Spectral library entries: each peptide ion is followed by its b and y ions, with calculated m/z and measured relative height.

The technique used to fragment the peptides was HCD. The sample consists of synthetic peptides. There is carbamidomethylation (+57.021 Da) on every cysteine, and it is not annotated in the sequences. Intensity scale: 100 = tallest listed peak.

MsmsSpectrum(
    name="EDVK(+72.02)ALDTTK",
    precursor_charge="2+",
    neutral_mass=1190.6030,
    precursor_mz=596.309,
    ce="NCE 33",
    peak_list={147.113: (43, "y1"), 245.077: (39, "b2"), 248.160: (19, "y2"), 344.145: (6, "b3"), 349.208: (24, "y3"), 424.740: (17, "y7^2"), 464.235: (25, "y4"), 474.274: (8, "y8^2"), 544.261: (4, "b4"), 577.319: (42, "y5"), 648.356: (100, "y6"), 848.472: (64, "y7"), 947.541: (16, "y8"), 1062.568: (4, "y9")}
)

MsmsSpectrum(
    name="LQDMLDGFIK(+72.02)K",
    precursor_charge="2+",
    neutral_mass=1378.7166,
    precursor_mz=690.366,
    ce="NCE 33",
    peak_list={147.113: (34, "y1"), 242.150: (47, "b2"), 347.229: (89, "y2"), 357.177: (64, "b3"), 460.313: (30, "y3"), 488.217: (7, "b4"), 607.381: (10, "y4"), 664.403: (55, "y5"), 779.430: (56, "y6"), 892.514: (43, "y7"), 920.418: (4, "b8"), 1023.554: (32, "y8"), 1138.581: (100, "y9"), 1266.640: (4, "y10")}
)

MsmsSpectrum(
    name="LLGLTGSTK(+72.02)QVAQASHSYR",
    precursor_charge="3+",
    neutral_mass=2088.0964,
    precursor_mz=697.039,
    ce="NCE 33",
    peak_list={175.119: (45, "y1"), 227.175: (65, "b2"), 284.197: (67, "b3"), 338.182: (10, "y2"), 425.214: (23, "y3"), 562.273: (20, "y4"), 573.786: (7, "y10^2"), 649.305: (45, "y5"), 720.342: (42, "y6"), 724.368: (5, "y12^2"), 767.884: (15, "y13^2"), 796.395: (34, "y14^2"), 846.919: (38, "y15^2"), 848.401: (49, "y7"), 919.438: (100, "y8"), 931.971: (41, "y17^2"), 988.513: (5, "y18^2"), 1018.506: (64, "y9"), 1146.565: (61, "y10"), 1346.681: (13, "y11")}
)

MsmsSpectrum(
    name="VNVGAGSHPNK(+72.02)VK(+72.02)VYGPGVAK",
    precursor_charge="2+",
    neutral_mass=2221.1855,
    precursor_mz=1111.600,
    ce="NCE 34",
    peak_list={147.113: (27, "y1"), 214.119: (48, "b2"), 218.150: (44, "y2"), 313.187: (10, "b3"), 317.218: (14, "y3"), 370.208: (6, "b4"), 374.240: (6, "y4"), 471.293: (80, "y5"), 528.314: (100, "y6"), 567.289: (8, "b11^2"), 585.299: (10, "b7"), 691.377: (63, "y7"), 716.881: (9, "b13^2"), 722.358: (52, "b8"), 790.446: (29, "y8"), 990.562: (23, "y9"), 1089.630: (10, "y10"), 1133.570: (23, "b11"), 1232.638: (35, "b12"), 1432.754: (29, "b13"), 1500.842: (39, "y13"), 1531.823: (20, "b14"), 1694.886: (7, "b15")}
)

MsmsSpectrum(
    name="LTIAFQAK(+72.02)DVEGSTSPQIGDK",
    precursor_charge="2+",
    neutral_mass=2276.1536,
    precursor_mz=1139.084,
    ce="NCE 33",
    peak_list={147.113: (13, "y1"), 215.139: (19, "b2"), 262.140: (6, "y2"), 319.161: (29, "y3"), 328.223: (4, "b3"), 399.260: (16, "b4"), 432.245: (28, "y4"), 546.329: (7, "b5"), 657.357: (100, "y6"), 674.387: (5, "b6"), 744.389: (28, "y7"), 745.424: (5, "b7"), 845.436: (17, "y8"), 932.468: (14, "y9"), 989.490: (40, "y10"), 1118.532: (30, "y11"), 1217.601: (24, "y12"), 1332.628: (30, "y13"), 1532.744: (17, "y14"), 1603.781: (20, "y15"), 1731.840: (5, "y16"), 1878.908: (5, "y17")}
)

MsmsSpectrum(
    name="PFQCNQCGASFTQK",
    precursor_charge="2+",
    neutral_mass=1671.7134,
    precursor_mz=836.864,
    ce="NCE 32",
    peak_list={147.113: (100, "y1"), 245.128: (73, "b2"), 275.171: (31, "y2"), 373.187: (87, "b3"), 376.219: (22, "y3"), 449.708: (4, "y8^2"), 523.287: (36, "y4"), 533.218: (23, "b4"), 610.320: (67, "y5"), 647.261: (12, "b5"), 681.357: (22, "y6"), 738.378: (43, "y7"), 775.319: (25, "b6"), 788.338: (12, "y13^2"), 898.409: (67, "y8"), 935.350: (9, "b7"), 992.371: (4, "b8"), 1026.467: (38, "y9"), 1063.408: (15, "b9"), 1140.510: (27, "y10"), 1300.541: (56, "y11"), 1428.599: (27, "y12"), 1575.668: (8, "y13")}
)

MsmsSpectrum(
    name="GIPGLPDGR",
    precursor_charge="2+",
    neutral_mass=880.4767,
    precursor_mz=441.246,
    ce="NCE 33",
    peak_list={171.113: (5, "b2"), 175.119: (6, "y1"), 222.614: (5, "y4^2"), 232.140: (76, "y2"), 268.166: (28, "b3"), 279.156: (2, "y5^2"), 325.187: (2, "b4"), 347.167: (4, "y3"), 356.193: (32, "y7^2"), 444.220: (100, "y4"), 557.304: (17, "y5"), 614.326: (68, "y6"), 711.378: (44, "y7")}
)